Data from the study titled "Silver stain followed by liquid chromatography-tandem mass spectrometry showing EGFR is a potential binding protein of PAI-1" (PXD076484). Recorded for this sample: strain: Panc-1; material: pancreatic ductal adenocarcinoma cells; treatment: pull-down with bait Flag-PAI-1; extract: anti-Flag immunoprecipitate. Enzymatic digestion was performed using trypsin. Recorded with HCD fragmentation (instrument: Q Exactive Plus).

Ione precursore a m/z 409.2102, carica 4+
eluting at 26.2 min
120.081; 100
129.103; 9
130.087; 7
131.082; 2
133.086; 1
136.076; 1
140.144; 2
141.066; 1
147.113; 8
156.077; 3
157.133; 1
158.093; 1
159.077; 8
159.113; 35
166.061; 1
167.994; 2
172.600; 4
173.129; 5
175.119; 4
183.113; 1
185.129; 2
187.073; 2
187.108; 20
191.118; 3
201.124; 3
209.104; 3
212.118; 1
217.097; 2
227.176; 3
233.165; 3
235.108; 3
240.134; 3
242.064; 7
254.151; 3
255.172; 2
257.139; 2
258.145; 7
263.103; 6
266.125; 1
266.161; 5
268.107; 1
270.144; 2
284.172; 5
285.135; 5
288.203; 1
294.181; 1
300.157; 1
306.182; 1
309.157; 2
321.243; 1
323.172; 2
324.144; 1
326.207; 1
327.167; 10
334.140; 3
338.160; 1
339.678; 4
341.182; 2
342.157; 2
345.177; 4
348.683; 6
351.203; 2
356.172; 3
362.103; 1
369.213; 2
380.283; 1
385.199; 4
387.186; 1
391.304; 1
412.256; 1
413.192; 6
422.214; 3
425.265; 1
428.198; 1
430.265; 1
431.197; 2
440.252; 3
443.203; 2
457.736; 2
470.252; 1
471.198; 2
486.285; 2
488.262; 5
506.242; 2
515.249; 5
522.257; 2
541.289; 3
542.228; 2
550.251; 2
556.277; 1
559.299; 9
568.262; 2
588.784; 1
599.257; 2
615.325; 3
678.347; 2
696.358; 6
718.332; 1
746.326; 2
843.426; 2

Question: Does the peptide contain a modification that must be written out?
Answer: Modifications to report: none.

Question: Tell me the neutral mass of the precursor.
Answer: Using (m/z − 1.00728) × 4, the mass is 1632.812 Da.

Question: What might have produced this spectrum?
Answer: SVASLFDAFHAGFHK
Probability correct: 0.99

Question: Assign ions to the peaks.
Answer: F immonium = 120.08; y1-H2O = 129.10; y1-NH3 = 130.09; internal-AS-CO = 131.08; internal-AS-H2O = 141.07; y1 = 147.11; internal-AS = 159.08; a2 = 159.11; internal-SL-CO = 173.13; internal-SL-H2O = 183.11; internal-DA = 187.07; b2 = 187.11; internal-SL = 201.12; internal-HA = 209.10; internal-FD-CO = 235.11; b3-H2O = 240.13; internal-FH-CO = 257.14; b3 = 258.15; internal-FD = 263.10; internal-HAG = 266.13; y2-H2O = 266.16; y2 = 284.17; internal-FH = 285.14; b4-H2O = 327.17; internal-FDA = 334.14; internal-GFH = 342.16; b4 = 345.18; y6++ = 348.68; internal-AFH = 356.17; internal-FHAG = 413.19; y7++ = 422.21; b5-H2O = 440.25; y8++ = 457.74; y4-H2O = 470.25; internal-DAFH = 471.20; y4 = 488.26; y9-H2O++ = 506.24; y9++ = 515.25; y5 = 559.30; y10++ = 588.78; y6 = 696.36; y7 = 843.43